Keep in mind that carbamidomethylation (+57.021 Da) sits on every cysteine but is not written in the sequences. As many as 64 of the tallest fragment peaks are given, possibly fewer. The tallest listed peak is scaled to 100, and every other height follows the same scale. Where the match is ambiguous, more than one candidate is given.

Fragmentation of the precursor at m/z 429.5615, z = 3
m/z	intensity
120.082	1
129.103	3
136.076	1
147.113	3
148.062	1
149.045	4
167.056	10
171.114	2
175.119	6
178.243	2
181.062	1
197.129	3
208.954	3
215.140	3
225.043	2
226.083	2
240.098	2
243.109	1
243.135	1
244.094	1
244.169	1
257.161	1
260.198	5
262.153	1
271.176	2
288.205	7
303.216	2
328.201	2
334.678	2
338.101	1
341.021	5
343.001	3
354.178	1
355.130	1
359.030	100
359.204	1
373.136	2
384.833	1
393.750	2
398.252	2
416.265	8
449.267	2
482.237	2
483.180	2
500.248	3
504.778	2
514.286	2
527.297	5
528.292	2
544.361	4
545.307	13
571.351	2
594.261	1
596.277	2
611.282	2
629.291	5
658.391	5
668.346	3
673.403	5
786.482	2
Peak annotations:
* 175.119 = y1+
* 288.205 = y2+
* 416.265 = y3+
* 545.307 = y4+
* 658.391 = y5+
* 257.161 = b2+
* 500.248 = b4+
* 629.291 = b5+
* 271.176 = y2-NH3+
* 398.252 = y3-H2O+
* 527.297 = y4-H2O+
* 354.178 = b3-NH3+
* 482.237 = b4-H2O+
* 611.282 = b5-H2O+
* 373.136 = NEE internal
Suggested sequence: KQNEELEQIR, 99%
Share of listed intensity explained: 23%
Protein match: Troponin T (mup-2, Q27371)
Species: Caenorhabditis elegans
Order not shown by the fragments: K1-Q2, N3-E4

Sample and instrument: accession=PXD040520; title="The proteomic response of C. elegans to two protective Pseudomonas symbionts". The sample under study is from Caenorhabditis elegans. The peptides come from proteins digested with trypsin. Setup: Orbitrap Fusion Lumos, HCD.